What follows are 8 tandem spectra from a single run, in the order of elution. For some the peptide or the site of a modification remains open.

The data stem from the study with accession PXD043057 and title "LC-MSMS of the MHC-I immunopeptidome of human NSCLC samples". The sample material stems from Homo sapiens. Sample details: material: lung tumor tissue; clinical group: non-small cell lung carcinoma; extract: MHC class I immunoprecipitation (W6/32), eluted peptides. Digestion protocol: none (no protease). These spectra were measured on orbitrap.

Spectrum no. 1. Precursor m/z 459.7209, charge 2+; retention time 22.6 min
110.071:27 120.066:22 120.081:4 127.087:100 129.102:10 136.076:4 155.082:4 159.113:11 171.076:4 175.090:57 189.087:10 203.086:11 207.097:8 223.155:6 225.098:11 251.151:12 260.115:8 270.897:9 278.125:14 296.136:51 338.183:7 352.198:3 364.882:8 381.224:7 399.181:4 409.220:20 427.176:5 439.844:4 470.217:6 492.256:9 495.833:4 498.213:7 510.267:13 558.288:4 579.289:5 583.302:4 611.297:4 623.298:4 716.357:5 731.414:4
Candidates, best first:
* AMASHLTST (confidence 95%)
Identified fragments: 110.071 is immonium H, 120.066 is y1, 175.090 is a2, 189.087 is y2-18, 203.086 is b2, 207.097 is y2, 278.125 is internal ASH-18, 296.136 is internal ASH, 338.183 is internal SHL, 352.198 is internal HLT, 409.220 is internal ASHL, 427.176 is internal MASH, 470.217 is a5, 498.213 is b5, 558.288 is y5, 583.302 is a6, 611.297 is b6, 716.357 is y7

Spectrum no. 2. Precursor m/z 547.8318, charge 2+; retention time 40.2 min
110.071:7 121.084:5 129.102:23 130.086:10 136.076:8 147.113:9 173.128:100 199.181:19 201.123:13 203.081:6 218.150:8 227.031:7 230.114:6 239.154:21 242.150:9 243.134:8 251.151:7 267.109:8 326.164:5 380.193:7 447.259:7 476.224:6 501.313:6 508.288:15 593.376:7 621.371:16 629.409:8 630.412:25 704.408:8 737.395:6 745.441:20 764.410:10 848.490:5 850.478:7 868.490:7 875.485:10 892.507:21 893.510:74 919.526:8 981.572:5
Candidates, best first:
* ILKEHITQL (confidence 85%)
Identified fragments: 110.071 is immonium H, 199.181 is a2, 242.150 is y2-18, 243.134 is y2-17, 593.376 is a5, 621.371 is b5, 850.478 is y7-18, 868.490 is y7, 981.572 is y8

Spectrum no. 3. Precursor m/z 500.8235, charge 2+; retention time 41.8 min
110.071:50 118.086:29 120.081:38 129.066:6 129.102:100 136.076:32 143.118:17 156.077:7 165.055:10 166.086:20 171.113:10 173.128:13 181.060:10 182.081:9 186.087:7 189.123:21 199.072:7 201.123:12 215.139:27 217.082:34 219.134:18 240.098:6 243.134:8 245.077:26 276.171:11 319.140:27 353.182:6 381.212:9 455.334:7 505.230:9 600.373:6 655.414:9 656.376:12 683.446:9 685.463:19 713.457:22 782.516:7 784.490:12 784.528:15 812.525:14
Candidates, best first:
* KLKETLVAV (confidence 85%)
Identified fragments: 118.086 is y1, 171.113 is y2-18, 189.123 is y2, 600.373 is b5, 685.463 is a6, 713.457 is b6, 784.528 is a7, 812.525 is b7

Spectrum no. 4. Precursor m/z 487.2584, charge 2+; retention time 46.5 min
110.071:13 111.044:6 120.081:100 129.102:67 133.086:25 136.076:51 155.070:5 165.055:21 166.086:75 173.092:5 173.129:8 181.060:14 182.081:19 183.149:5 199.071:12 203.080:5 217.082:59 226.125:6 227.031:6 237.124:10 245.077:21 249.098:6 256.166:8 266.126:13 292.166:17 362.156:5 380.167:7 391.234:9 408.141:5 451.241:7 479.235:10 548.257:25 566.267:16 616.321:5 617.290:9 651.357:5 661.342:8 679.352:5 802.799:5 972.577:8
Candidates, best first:
* HQNVSILY (confidence 95%)
Identified fragments: 110.071 is immonium H, 136.076 is immonium Y, 182.081 is y1, 249.098 is b2-17, 266.126 is b2, 362.156 is b3-18, 380.167 is b3, 451.241 is a4, 479.235 is b4, 548.257 is b5-18, 566.267 is b5, 651.357 is a6, 661.342 is b6-18, 679.352 is b6

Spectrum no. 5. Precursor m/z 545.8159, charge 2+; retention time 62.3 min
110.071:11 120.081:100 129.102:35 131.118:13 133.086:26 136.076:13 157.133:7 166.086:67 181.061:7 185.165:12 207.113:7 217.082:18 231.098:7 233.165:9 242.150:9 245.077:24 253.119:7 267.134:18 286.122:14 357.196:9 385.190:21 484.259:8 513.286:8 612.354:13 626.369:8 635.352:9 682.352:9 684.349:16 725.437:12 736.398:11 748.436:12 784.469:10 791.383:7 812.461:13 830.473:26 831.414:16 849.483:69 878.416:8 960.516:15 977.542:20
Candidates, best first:
* IQTLLERAF (confidence 95%)
Identified fragments: 120.081 is immonium F, 166.086 is y1, 242.150 is b2, 635.352 is y5, 748.436 is y6, 849.483 is y7, 960.516 is y8-17, 977.542 is y8

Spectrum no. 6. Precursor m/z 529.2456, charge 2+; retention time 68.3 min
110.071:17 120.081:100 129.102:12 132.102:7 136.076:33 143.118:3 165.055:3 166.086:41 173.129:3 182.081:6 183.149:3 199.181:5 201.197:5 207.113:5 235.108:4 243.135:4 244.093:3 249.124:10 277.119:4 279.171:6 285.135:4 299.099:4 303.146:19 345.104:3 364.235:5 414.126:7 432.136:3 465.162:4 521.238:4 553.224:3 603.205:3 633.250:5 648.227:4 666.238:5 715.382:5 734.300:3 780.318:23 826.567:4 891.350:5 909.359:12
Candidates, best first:
* YADDNSLLF (confidence 90%)
Identified fragments: 120.081 is immonium F, 136.076 is immonium Y, 166.086 is y1, 207.113 is a2, 235.108 is b2, 279.171 is y2, 345.104 is internal DDN, 432.136 is internal DDNS, 465.162 is b4, 648.227 is b6-18, 666.238 is b6

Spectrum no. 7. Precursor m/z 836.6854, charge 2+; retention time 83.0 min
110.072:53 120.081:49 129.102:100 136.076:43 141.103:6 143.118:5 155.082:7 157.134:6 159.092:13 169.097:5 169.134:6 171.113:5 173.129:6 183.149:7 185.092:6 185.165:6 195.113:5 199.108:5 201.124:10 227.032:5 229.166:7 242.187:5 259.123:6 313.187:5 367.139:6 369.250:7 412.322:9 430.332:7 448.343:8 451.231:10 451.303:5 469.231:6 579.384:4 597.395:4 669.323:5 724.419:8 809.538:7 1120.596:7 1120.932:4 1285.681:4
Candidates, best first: not identified

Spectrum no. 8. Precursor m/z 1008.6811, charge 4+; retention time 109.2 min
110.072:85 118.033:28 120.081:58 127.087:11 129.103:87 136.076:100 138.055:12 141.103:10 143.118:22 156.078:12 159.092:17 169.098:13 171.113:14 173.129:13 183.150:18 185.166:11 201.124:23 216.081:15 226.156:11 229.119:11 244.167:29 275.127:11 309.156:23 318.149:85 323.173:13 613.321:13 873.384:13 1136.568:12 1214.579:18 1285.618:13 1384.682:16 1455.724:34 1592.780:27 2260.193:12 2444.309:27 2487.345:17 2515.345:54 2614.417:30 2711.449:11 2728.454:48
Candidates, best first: not identified